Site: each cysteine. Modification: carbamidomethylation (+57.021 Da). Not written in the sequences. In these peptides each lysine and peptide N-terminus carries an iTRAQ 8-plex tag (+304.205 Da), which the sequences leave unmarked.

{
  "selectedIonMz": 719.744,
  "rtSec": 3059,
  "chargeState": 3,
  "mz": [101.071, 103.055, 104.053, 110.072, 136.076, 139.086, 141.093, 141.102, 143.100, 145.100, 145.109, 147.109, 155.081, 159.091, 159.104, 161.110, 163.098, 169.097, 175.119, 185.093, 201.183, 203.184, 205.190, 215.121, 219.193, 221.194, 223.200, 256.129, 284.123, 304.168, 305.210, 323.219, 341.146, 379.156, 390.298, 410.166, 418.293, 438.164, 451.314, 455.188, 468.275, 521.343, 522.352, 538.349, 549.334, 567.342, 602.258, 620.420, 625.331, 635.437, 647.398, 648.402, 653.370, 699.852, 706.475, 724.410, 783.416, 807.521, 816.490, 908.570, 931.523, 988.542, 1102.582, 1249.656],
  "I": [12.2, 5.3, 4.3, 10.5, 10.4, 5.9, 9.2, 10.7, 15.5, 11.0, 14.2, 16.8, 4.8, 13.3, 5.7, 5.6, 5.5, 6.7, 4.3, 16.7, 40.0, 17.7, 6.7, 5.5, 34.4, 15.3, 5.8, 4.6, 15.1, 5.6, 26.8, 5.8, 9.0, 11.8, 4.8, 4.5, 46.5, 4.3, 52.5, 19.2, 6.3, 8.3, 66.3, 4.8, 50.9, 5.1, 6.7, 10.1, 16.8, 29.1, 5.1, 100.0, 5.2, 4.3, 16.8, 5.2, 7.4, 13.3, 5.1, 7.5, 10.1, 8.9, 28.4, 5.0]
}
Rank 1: IMVPADGNFTTAIAK - very strong, 99%
PTMs: only the fixed ones
Theoretical neutral mass: 2156.2125 Da
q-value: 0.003
Observed mass: 2156.210 Da
Peptide ends: one end was not made by the enzyme
Order taken from the database: P4-A5
Fragment matches:
- 451.314: y1
- 522.352: y2
- 635.437: y3
- 706.475: y4
- 807.521: y5
- 908.570: y6
- 418.293: b1
- 549.334: b2
- 648.402: b3
- 816.490: b5
- 931.523: b6
- 988.542: b7
- 1102.582: b8
- 1249.656: b9
- 390.298: a1
- 521.343: a2
- 141.102: int(PA-28)
- 169.097: int(PA)
- 284.123: int(PAD)
- 341.146: int(PADG)
- 455.188: int(PADGN)
- 602.258: int(PADGNF)
- 104.053: imm(M)
- 305.210: whole tag

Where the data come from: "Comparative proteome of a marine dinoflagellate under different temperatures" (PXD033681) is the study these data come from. Taxonomy: Prorocentrum donghaiense. Experimental condition: material: cells; medium: K medium in filtered seawater (30 psu); itraq mix: 19, 22, 25 and 28 °C, two biological replicates each. Peptides were produced with trypsin as the protease. Fragmentation by HCD; spectra measured on Q Exactive.